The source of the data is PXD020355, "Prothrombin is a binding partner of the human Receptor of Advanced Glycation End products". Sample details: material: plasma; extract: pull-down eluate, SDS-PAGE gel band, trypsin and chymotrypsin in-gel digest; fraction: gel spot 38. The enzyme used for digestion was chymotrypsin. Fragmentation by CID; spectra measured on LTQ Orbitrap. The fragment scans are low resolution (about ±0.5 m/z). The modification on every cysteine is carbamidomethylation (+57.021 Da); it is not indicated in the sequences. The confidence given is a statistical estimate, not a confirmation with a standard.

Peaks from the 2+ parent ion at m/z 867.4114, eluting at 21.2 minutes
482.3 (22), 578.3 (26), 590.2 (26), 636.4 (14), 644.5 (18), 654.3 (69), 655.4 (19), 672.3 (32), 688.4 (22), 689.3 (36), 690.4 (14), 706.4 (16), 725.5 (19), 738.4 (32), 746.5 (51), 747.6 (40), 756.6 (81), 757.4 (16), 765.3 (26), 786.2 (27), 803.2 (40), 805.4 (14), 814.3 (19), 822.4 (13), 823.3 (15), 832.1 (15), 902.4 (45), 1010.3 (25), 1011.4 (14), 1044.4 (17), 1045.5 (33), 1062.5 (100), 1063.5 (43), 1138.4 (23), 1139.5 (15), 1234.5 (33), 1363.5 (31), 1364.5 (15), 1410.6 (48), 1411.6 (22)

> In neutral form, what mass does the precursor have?
The neutral mass is 1732.808 Da, from (m/z − 1.00728) × 2.

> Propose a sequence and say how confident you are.
1) EIKEGDCPVQSGKTW (very strong, 99%)

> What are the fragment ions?
482.3  b4-18
578.3  y5
654.3  b6-18
655.4  b6-18 M+1
672.3  b6
688.4  y6-18
706.4  y6
746.5  y13^2
765.3  b14^2
803.2  y14^2
805.4  y7
814.3  b7-18
902.4  y8
1010.3  b9-18
1044.4  y9-18
1045.5  y9-17
1062.5  y9
1063.5  y9 M+1
1138.4  b10-18
1234.5  y11
1363.5  y12
1364.5  y12 M+1
1410.6  b13-18